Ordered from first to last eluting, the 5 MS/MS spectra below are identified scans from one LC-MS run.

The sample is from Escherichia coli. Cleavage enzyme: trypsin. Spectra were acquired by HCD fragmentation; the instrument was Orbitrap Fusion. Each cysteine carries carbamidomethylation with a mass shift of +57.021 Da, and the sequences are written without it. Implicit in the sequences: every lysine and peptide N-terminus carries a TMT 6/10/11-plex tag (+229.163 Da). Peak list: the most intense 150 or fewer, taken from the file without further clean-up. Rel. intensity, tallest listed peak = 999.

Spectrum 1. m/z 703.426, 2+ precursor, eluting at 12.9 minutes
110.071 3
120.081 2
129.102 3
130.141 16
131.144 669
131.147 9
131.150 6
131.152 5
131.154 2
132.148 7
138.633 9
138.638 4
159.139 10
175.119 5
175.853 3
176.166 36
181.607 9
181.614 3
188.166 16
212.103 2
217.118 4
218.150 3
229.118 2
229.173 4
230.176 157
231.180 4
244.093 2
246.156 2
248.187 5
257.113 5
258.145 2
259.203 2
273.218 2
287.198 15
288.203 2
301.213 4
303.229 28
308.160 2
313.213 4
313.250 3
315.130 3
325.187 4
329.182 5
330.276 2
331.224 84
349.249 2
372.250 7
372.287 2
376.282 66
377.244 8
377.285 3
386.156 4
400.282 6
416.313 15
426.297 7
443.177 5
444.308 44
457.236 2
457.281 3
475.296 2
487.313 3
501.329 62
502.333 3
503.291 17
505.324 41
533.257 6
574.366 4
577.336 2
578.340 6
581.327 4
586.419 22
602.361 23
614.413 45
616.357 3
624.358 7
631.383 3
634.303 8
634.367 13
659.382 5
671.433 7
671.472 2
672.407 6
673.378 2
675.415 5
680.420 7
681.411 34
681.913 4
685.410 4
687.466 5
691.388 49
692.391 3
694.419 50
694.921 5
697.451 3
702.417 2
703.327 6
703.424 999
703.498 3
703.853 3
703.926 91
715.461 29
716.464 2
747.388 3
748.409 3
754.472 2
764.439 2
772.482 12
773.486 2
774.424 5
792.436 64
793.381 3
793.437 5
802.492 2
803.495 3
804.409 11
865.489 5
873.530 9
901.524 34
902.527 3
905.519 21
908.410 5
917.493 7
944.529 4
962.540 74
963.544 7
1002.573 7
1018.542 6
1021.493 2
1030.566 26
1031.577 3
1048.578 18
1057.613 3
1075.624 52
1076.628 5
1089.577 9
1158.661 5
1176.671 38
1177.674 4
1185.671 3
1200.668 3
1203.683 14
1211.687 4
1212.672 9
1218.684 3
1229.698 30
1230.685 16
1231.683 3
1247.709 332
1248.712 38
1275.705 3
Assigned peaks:
y(1) +K: 376.28
y(2) +E: 505.32
y(3) +E: 634.37
y(4) +G: 691.39
y(5) +T: 792.44
y(6) +L: 905.52
y(7) +G: 962.54
y(8) +L: 1075.62
b(1) +T: 331.22
b(2) +L: 444.31
b(3) +G: 501.33
b(4) +L: 614.41
b(5) +T: 715.46
b(6) +G: 772.48
b(7) +E: 901.52
b(8) +E: 1030.57
y(2)-18: 487.31
y(3)-18: 616.36
y(4)-18: 673.38
y(5)-18: 774.42
y(7)-18: 944.53
y(8)-18: 1057.61
b(2)-18: 426.30
b(5)-18: 697.45
b(6)-18: 754.47
a(1): 303.23
a(2): 416.31
a(4): 586.42
a(5): 687.47
a(7): 873.53
a(8): 1002.57
precursor-18^2+: 694.42
precursor^2+: 703.42
internal GLTG: 329.18
reporter ion: 130.14
reporter ion: 131.14
reporter ion: 131.15
reporter ion: 131.15
reporter ion: 131.15
y(1) M+1: 377.29
b(3) M+1: 502.33
y(4) M+1: 692.39
precursor-18^2+ M+1: 694.92
precursor^2+ M+1: 703.93
b(5) M+1: 716.46
b(6) M+1: 773.49
y(5) M+1: 793.44
b(7) M+1: 902.53
y(7) M+1: 963.54
b(8) M+1: 1031.58
y(8) M+1: 1076.63
Candidate sequences:
- TLGLTGEEK (confident)
PTMs: only the fixed ones; Intensity explained: 70%; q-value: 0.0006; Observed mass: 1404.837 Da

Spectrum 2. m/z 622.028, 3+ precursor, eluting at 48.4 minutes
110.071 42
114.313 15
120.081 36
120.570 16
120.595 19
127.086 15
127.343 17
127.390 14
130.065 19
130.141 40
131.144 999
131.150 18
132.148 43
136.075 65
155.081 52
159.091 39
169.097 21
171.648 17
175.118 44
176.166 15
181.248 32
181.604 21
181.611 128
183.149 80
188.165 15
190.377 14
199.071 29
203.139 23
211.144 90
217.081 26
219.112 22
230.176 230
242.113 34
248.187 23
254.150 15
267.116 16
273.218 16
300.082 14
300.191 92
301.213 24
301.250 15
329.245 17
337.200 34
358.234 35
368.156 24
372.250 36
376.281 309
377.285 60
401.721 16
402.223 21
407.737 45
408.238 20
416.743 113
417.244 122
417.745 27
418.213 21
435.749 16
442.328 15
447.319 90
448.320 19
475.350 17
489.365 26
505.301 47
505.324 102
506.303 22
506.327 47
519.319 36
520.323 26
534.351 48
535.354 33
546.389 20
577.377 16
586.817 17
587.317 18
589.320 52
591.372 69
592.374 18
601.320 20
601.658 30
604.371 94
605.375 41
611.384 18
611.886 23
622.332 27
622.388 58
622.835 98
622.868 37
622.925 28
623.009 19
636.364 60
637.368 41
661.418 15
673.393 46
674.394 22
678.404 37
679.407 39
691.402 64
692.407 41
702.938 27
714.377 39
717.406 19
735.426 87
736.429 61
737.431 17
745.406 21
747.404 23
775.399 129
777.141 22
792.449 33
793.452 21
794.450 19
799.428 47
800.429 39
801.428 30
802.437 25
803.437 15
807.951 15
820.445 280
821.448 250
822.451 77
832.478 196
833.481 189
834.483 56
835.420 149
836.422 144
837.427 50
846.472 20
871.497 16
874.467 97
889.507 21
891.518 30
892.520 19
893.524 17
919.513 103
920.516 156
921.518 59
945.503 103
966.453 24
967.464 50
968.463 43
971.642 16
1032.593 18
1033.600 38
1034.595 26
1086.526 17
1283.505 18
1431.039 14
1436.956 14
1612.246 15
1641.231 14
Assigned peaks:
y(1) +K: 376.28
y(2) +A: 447.32
y(3) +S: 534.35
y(4) +G: 591.37
y(5) +S: 678.40
y(6) +G: 735.43
y(7) +P: 832.48
y(7)^2+: 416.74
b(2) +GA: 358.23
b(3) +F: 505.30
b(4) +V: 604.37
b(5) +S: 691.40
b(6) +E: 820.45
b(7) +V: 919.51
b(8) +L: 1032.59
y(6)-18: 717.41
y(7)-18^2+: 407.74
y(13)-17^2+: 745.41
b(5)-18: 673.39
a(6): 792.45
a(7): 891.52
internal PGS: 242.11
immonium F: 120.08
reporter ion: 130.14
reporter ion: 131.14
reporter ion: 131.15
reporter ion M+1: 132.15
y(1) M+1: 377.29
y(7)-18^2+ M+1: 408.24
y(2) M+1: 448.32
b(3) M+1: 506.30
y(3) M+1: 535.35
y(4) M+1: 592.37
b(4) M+1: 605.38
b(5)-18 M+1: 674.39
b(5) M+1: 692.41
y(6) M+1: 736.43
y(6) M+2: 737.43
a(6) M+1: 793.45
a(6) M+2: 794.45
b(6) M+1: 821.45
b(6) M+2: 822.45
y(7) M+1: 833.48
y(7) M+2: 834.48
a(7) M+1: 892.52
a(7) M+2: 893.52
Candidate sequences:
- GAFVSEVLPGSGSAK (confident)
PTMs: only the fixed ones; Intensity explained: 49%; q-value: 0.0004; Observed mass: 1863.062 Da

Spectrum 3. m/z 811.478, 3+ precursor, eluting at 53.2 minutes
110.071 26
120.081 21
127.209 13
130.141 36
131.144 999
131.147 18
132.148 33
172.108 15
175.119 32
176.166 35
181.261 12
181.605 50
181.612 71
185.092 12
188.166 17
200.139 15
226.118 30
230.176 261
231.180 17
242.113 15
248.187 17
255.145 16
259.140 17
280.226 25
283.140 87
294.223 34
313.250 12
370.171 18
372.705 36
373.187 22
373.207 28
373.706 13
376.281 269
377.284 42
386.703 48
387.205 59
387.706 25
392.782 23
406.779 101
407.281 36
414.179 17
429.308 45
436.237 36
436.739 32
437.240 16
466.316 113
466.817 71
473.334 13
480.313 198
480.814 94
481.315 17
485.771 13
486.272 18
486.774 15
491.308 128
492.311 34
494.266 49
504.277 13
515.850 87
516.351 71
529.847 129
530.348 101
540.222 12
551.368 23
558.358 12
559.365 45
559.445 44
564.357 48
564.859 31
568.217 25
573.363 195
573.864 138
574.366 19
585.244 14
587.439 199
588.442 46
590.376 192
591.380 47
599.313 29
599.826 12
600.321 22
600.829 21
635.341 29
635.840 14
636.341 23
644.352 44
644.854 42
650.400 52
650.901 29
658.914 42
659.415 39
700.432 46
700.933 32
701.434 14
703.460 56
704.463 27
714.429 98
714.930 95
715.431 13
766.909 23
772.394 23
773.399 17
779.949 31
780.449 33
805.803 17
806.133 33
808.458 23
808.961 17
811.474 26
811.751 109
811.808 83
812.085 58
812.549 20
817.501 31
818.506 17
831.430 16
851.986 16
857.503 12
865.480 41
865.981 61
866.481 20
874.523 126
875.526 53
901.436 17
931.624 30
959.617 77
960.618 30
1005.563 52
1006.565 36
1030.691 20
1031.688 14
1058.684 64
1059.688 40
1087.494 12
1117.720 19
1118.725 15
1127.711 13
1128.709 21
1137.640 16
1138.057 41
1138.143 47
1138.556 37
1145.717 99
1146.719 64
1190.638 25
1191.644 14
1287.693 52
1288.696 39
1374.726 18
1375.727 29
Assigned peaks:
y(1) +K: 376.28
y(2) +D: 491.31
y(3) +V: 590.38
y(4) +I: 703.46
y(5) +N: 817.50
y(6) +G: 874.52
y(7) +M: 1005.56
y(9) +GQ: 1190.64
y(10) +P: 1287.69
y(10)^2+: 644.35
y(11) +S: 1374.73
b(1) +K: 587.44
b(1)^2+: 294.22
b(3)^2+ +PQ: 406.78
b(4) +F: 959.62
b(4)^2+: 480.31
b(5) +V: 1058.68
b(5)^2+: 529.85
b(6) +S: 1145.72
b(6)^2+: 573.36
b(8)^2+ +PG: 650.40
b(9)^2+ +Q: 714.43
b(10)^2+ +M: 779.95
b(11)^2+ +G: 808.46
b(12)^2+ +N: 865.48
y(6)-17: 857.50
y(10)-18^2+: 635.34
y(14)-18^2+: 865.98
b(6)-18: 1127.71
b(6)-17: 1128.71
b(6)-18^2+: 564.36
a(1): 559.45
a(4): 931.62
a(5): 1030.69
a(6): 1117.72
precursor-17^3+: 805.80
precursor^3+: 811.47
internal SP: 185.09
internal PQ: 226.12
internal SPG: 242.11
internal PGQ: 283.14
internal PQF: 373.19
immonium F: 120.08
reporter ion: 130.14
reporter ion: 131.14
reporter ion: 131.15
reporter ion M+1: 132.15
y(1) M+1: 377.28
b(3)^2+ M+1: 407.28
b(4)^2+ M+1: 480.81
b(4)^2+ M+2: 481.32
y(2) M+1: 492.31
b(5)^2+ M+1: 530.35
b(6)-18^2+ M+1: 564.86
b(6)^2+ M+1: 573.86
b(6)^2+ M+2: 574.37
b(1) M+1: 588.44
y(3) M+1: 591.38
y(10)-18^2+ M+1: 635.84
y(10)^2+ M+1: 644.85
b(8)^2+ M+1: 650.90
y(4) M+1: 704.46
b(9)^2+ M+1: 714.93
b(9)^2+ M+2: 715.43
b(10)^2+ M+1: 780.45
precursor-17^3+ M+1: 806.13
b(11)^2+ M+1: 808.96
y(5) M+1: 818.51
y(14)-18^2+ M+1: 866.48
y(6) M+1: 875.53
b(4) M+1: 960.62
y(7) M+1: 1006.57
a(5) M+1: 1031.69
b(5) M+1: 1059.69
a(6) M+1: 1118.73
b(6) M+1: 1146.72
y(9) M+1: 1191.64
y(10) M+1: 1288.70
y(11) M+1: 1375.73
Candidate sequences:
- KPQFVSPGQMGNIVDK (confident)
PTMs: only the fixed ones; Intensity explained: 68%; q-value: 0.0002; Observed mass: 2431.412 Da

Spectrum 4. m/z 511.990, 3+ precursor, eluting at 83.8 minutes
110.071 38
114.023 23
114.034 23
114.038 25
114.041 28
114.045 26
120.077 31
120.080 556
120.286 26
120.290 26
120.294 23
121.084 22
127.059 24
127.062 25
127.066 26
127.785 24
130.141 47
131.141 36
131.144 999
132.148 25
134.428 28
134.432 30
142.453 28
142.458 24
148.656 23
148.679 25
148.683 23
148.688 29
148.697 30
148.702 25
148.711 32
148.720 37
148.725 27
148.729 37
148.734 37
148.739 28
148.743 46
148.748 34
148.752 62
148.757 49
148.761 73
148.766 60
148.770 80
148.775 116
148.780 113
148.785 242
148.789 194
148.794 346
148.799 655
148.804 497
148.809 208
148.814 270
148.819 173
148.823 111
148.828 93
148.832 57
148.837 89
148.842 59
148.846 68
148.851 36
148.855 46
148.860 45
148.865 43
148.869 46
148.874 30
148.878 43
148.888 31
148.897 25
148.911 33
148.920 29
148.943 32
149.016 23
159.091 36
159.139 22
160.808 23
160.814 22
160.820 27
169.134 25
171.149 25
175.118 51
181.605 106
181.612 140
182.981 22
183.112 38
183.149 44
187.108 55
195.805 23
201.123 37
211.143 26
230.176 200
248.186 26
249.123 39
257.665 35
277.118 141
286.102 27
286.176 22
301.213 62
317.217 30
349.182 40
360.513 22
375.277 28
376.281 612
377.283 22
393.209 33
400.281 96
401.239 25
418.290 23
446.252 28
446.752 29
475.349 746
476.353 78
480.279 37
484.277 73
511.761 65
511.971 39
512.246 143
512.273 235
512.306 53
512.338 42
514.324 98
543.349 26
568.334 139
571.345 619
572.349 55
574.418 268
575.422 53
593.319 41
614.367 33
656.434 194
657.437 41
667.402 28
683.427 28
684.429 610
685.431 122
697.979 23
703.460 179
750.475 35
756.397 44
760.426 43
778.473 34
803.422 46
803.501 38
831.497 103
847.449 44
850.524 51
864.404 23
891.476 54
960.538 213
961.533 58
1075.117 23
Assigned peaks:
y(1) +K: 376.28
y(2) +V: 475.35
y(3) +V: 574.42
y(4) +E: 703.46
y(5) +F: 850.52
b(1) +A: 301.21
b(2) +V: 400.28
b(3) +N: 514.32
b(4) +G: 571.35
b(5) +L: 684.43
b(6) +F: 831.50
b(7) +E: 960.54
b(5)-17: 667.40
a(4): 543.35
a(5): 656.43
a(6): 803.50
immonium F: 120.08
reporter ion: 130.14
reporter ion: 131.14
reporter ion: 131.14
reporter ion M+1: 132.15
y(1) M+1: 377.28
y(2) M+1: 476.35
b(4) M+1: 572.35
y(3) M+1: 575.42
a(5) M+1: 657.44
b(5) M+1: 685.43
b(7) M+1: 961.53
Candidate sequences:
- AVNGLFEVVK (confident)
PTMs: only the fixed ones; Intensity explained: 44%; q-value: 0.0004; Observed mass: 1532.948 Da

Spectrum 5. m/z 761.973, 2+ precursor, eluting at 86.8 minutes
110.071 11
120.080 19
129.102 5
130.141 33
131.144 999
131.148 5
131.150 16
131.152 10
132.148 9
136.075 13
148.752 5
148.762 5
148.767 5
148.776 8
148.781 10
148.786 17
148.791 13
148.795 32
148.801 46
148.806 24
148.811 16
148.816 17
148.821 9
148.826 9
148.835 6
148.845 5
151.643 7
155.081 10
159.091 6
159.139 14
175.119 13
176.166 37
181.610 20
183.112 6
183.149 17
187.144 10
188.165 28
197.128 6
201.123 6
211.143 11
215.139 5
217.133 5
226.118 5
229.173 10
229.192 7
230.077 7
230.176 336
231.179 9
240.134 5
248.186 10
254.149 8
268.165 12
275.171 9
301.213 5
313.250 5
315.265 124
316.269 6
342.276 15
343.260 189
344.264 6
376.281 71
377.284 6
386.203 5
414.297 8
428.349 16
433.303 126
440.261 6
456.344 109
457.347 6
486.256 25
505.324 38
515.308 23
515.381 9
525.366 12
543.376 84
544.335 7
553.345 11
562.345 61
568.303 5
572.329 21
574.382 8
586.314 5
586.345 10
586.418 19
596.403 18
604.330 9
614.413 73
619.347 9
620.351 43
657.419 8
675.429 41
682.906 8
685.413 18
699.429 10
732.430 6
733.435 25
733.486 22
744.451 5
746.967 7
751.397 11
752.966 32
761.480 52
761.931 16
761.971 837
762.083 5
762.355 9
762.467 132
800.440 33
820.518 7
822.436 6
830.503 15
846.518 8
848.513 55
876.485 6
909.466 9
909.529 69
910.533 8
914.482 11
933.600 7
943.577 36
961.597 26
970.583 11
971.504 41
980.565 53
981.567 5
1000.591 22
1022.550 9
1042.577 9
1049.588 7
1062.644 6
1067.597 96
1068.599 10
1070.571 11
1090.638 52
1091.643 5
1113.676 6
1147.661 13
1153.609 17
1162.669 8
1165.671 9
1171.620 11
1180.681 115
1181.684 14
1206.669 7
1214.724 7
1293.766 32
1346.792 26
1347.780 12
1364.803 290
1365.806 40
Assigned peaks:
y(1) +K: 376.28
y(2) +G: 433.30
y(3) +E: 562.35
y(4) +L: 675.43
y(6) +FS: 909.53
y(7) +A: 980.57
y(8) +S: 1067.60
y(9) +L: 1180.68
b(1) +I: 343.26
b(2) +L: 456.34
b(3) +S: 543.38
b(4) +A: 614.41
b(6) +FS: 848.51
b(7) +L: 961.60
b(8) +E: 1090.64
b(9) +G: 1147.66
y(3)-18: 544.34
y(4)-18: 657.42
y(5)-18: 744.45
y(8)-18: 1049.59
y(9)-18: 1162.67
b(3)-18: 525.37
b(4)-18: 596.40
b(6)-18: 830.50
b(7)-18: 943.58
a(1): 315.27
a(2): 428.35
a(3): 515.38
a(4): 586.42
a(6): 820.52
a(7): 933.60
a(8): 1062.64
precursor-18^2+: 752.97
precursor^2+: 761.97
internal LS-18: 183.11
internal LS: 201.12
immonium F: 120.08
reporter ion: 130.14
reporter ion: 131.14
reporter ion: 131.15
reporter ion: 131.15
reporter ion: 131.15
a(1) M+1: 316.27
b(1) M+1: 344.26
y(1) M+1: 377.28
b(2) M+1: 457.35
precursor^2+ M+1: 762.47
y(6) M+1: 910.53
y(7) M+1: 981.57
y(8) M+1: 1068.60
b(8) M+1: 1091.64
y(9) M+1: 1181.68
Candidate sequences:
- ILSAFSLEGK (confident)
PTMs: only the fixed ones; Intensity explained: 66%; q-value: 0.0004; Observed mass: 1521.931 Da